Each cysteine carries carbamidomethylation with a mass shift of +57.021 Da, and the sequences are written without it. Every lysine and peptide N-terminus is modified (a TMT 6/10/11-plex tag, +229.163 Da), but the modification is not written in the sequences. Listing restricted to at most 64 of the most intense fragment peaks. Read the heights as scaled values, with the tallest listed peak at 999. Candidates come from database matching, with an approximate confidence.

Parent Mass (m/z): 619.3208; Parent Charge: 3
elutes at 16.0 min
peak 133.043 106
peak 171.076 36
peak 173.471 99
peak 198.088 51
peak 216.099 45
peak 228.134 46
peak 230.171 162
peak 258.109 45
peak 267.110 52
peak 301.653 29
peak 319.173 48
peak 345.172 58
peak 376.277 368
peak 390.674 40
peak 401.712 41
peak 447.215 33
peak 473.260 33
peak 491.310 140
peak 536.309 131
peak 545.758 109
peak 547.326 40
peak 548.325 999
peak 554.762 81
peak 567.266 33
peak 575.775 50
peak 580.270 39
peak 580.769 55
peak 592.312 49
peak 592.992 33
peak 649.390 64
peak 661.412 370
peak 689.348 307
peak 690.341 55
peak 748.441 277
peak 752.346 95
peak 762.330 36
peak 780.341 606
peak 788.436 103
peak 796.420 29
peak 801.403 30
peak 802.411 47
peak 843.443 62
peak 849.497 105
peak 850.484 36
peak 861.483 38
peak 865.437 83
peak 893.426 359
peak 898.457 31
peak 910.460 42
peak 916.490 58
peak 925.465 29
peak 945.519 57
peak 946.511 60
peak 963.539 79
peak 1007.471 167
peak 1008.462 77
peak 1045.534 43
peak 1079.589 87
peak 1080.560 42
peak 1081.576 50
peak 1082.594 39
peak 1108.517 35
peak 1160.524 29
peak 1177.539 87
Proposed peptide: SSSECLNTSLGDK
Chance of being right: 99%
Molecular formula: C70[13C]8H132N18[15N]2O29S | Monoisotopic mass: 1854.9399 Da | Share of listed intensity explained: 62% | Bond coverage: 7 of 12 | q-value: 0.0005 | Protein's organism: Chlamydomonas reinhardtii | Observed mass: 1854.941 Da | Order taken from the database: S1-C5, G11-D12
Marked peaks:
immonium C(cam): 133.043
int. NT-H2O: 198.088
int. NT: 216.099
int. LN: 228.134
tag ion: 230.171
y1: 376.277
b3-H2O: 473.260
y3: 548.325
y4: 661.412
y5: 748.441
a5: 752.346
b5-H2O: 762.330
b5: 780.341
y6: 849.497
a6: 865.437
b6: 893.426
y7-H2O: 945.519
y7-NH3: 946.511
y7: 963.539
b7: 1007.471
b8: 1108.517
b9-H2O: 1177.539

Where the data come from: The sample is from Chlamydomonas reinhardtii. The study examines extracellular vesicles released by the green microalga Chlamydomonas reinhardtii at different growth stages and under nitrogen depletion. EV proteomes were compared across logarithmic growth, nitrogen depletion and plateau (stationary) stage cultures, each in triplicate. Conditions of this sample: material: extracellular vesicles from culture medium. The enzyme used for digestion was trypsin. Mass spectrometer Orbitrap Fusion, fragmentation HCD.